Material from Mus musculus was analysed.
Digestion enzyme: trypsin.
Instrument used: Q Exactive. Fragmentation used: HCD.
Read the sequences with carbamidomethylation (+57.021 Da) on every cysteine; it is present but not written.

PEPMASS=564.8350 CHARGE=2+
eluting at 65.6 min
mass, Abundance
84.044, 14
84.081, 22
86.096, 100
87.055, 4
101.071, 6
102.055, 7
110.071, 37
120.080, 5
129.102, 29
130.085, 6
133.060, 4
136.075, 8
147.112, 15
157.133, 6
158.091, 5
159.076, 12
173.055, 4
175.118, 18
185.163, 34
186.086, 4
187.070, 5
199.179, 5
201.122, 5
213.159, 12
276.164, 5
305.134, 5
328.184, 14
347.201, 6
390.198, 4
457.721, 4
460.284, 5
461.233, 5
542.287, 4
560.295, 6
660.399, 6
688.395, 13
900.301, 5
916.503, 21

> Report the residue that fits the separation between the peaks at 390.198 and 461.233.
For a gap of 71.035, the match is alanine (A), with residue mass 71.037.

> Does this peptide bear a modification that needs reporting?
None.

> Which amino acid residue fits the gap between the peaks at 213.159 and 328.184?
Gap of 115.025 observed, consistent with residue mass 115.027 for aspartate (D).

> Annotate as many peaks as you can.
  147.112 y1
  390.198 y4
  461.233 y5
  560.295 y6
  688.395 y7
  916.503 y9
  213.159 b2
  328.184 b3
  129.102 y1-H2O
  130.085 y1-NH3
  542.287 y6-H2O
  185.163 a2
  173.055 int GD
  84.081 immonium K-NH3
  86.096 immonium L/I

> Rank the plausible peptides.
#1 VIDIKVAAGDK	99%